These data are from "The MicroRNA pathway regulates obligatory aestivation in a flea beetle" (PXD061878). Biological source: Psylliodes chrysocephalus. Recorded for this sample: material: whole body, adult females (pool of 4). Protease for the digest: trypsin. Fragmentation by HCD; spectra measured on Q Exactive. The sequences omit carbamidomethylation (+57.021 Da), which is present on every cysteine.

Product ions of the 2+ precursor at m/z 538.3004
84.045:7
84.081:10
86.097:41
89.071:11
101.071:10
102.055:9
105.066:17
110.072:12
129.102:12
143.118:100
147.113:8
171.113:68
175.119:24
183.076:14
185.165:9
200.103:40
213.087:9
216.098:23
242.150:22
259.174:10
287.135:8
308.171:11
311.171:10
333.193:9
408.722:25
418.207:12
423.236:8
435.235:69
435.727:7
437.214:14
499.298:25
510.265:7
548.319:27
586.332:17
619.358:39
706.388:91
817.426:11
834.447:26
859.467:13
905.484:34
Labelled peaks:
175.119  y1
435.235  y3
548.319  y4
619.358  y5
706.388  y6
834.447  y7
905.484  y8
171.113  b2
242.150  b3
418.207  y3-NH3
817.426  y7-NH3
408.722  y7-H2O++
510.265  b6-H2O
143.118  a2
200.103  int AQ
216.098  int QS
287.135  int AQS
84.045  Q-NH3 immonium
86.097  L/I immonium
101.071  Q immonium
Sequence: GIAQSALPYR
Probability correct: 99%
Precursor mass error: +3.8 ppm
Explained intensity: 74%
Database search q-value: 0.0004
Taxon: Psylliodes chrysocephalus
Neutral mass: 1074.586 Da
Stretches of unproven order: G1-I2, P8-Y9